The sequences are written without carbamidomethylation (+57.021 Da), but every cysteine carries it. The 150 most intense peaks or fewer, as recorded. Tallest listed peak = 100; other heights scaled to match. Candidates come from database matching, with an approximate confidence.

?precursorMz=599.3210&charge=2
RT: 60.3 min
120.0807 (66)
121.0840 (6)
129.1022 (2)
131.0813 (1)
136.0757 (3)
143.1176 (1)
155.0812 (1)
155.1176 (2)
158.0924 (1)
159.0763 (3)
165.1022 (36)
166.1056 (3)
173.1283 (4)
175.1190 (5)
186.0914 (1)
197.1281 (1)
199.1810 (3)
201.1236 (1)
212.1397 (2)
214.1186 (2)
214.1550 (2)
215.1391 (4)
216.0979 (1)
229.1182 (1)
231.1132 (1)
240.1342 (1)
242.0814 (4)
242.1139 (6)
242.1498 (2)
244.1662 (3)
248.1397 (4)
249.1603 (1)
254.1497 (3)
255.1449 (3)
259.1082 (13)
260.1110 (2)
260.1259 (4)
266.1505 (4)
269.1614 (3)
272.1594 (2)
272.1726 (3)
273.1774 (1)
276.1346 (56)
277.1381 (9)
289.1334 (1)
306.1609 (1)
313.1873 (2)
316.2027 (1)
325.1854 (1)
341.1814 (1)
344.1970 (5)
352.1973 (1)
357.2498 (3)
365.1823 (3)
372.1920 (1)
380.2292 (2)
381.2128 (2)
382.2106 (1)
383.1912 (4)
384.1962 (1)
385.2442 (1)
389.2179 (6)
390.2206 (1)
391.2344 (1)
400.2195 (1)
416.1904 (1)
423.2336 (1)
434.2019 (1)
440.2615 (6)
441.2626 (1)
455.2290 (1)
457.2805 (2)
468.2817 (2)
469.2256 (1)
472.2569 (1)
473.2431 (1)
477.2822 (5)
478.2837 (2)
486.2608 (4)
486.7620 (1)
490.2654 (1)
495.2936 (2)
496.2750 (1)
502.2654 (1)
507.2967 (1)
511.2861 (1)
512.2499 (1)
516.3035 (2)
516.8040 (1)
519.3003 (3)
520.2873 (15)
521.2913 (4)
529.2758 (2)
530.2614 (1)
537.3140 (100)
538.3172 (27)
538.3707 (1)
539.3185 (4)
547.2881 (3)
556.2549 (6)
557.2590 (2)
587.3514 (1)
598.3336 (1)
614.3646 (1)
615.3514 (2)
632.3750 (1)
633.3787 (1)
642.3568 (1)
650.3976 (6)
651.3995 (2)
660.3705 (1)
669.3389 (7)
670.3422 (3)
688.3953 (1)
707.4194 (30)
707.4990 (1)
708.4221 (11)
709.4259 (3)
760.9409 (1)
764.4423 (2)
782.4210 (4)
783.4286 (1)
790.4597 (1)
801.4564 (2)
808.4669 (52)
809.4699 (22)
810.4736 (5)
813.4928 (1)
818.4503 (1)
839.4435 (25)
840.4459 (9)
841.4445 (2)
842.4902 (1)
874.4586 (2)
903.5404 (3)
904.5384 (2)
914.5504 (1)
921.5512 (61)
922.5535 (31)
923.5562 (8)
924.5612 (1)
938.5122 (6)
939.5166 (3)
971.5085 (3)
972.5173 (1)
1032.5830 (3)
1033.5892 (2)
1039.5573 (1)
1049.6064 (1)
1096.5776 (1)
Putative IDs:
  TGTVGLISYMR [90%]
Mods: none; Formula: C52H88N14O16S; Precursor mass error: +4.3 ppm; Explained intensity: 13%; Cleavages seen: 10 of 10; Observed mass: 1196.627 Da; Stretches of unproven order: none
Annotation:
131.0813,a2
136.0757,Imm-Y
158.0924,y1-NH3
159.0763,b2
175.1190,y1
242.1139,b3-H2O
260.1259,b3
289.1334,y2-NH3
306.1609,y2
341.1814,b4-H2O
469.2256,y3
511.2861,b6-H2O
520.2873,y9(2+)
556.2549,y4
557.2590,y4 iso1
669.3389,y5
670.3422,y5 iso1
782.4210,y6
783.4286,y6 iso1
839.4435,y7
840.4459,y7 iso1
841.4445,y7 iso2
874.4586,b9-H2O
938.5122,y8
939.5166,y8 iso1
1039.5573,y9
1096.5776,y10
Probable co-eluting peptide: FQLTGIPPAPR (2+, m/z 598.84): y2 272.1726, b2 276.1346, b3 389.2179, y4 440.2615, b4 490.2654, y5 537.3140, b5 547.2881, y6 650.3976, b6 660.3705, y7 707.4194, y8 808.4669, y9 921.5512, y10 1049.6064

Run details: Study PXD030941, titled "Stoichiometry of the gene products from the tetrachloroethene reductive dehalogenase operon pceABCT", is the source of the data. Source organism: Dehalobacter restrictus. Digestion: trypsin. The fragmentation method was HCD, and the measurements were made on Orbitrap Exploris 480.